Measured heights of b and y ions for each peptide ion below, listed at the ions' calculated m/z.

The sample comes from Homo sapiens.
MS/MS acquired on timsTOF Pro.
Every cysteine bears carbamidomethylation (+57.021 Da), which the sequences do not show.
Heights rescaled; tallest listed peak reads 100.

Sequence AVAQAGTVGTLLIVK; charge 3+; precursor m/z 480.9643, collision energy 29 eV
(359.2653,100) <y3>; (370.2085,39) <b4>; (441.2456,33) <b5>; (472.3493,37) <y4>;
(585.4334,9) <y5>; (599.3148,32) <b7>; (685.4243,25) <y14^2+>; (686.4811,32) <y6>;
(743.5026,35) <y7>; (842.5710,47) <y8>; (1000.6401,30) <y10>

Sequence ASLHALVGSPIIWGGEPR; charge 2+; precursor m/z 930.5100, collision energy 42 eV
(409.2194,16) <b4>; (480.2565,66) <b5>; (515.2573,52) <y5>; (593.3406,44) <b6>;
(692.4090,100) <b7>; (701.3365,65) <y6>; (814.4206,60) <y7>; (836.4625,76) <b9>;
(1024.5575,38) <y9>; (1111.5895,67) <y10>; (1168.6110,29) <y11>; (1267.6793,72) <y12>;
(1451.8005,33) <y14>

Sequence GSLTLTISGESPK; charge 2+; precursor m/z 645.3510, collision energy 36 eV
(359.1925,58) <b4>; (472.2766,17) <b5>; (686.4083,52) <b7>; (818.4254,46) <y8>;
(931.5095,100) <y9>; (1032.5571,69) <y10>

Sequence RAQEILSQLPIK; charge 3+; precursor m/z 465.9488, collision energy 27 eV
(356.2041,45) <b3>; (356.2110,100) <b6^2+>; (357.2496,46) <y3>; (470.3337,47) <y4>;
(485.2467,70) <b4>; (598.3307,41) <b5>; (598.3923,5) <y5>; (685.4243,68) <y6>;
(711.4148,30) <b6>; (798.4468,48) <b7>; (798.5084,42) <y7>; (926.5054,49) <b8>

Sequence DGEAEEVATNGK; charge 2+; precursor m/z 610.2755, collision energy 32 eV
(318.1772,100) <y3>; (373.1354,61) <b4>; (490.2620,54) <y5>; (589.3304,45) <y6>;
(631.2206,55) <b6>; (718.3730,66) <y7>; (847.4156,63) <y8>; (918.4527,53) <y9>;
(1047.4952,29) <y10>

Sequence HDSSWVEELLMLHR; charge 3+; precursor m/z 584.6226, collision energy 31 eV
(312.1779,72) <y2>; (356.6561,100) <b6^2+>; (425.2619,45) <y3>; (556.3024,80) <y4>;
(613.2365,85) <b5>; (664.3030,53) <b11^2+>; (669.3865,53) <y5>; (712.3049,47) <b6>;
(782.4705,46) <y6>; (841.3475,47) <b7>; (970.3901,38) <b8>; (1040.5558,39) <y8>;
(1083.4741,63) <b9>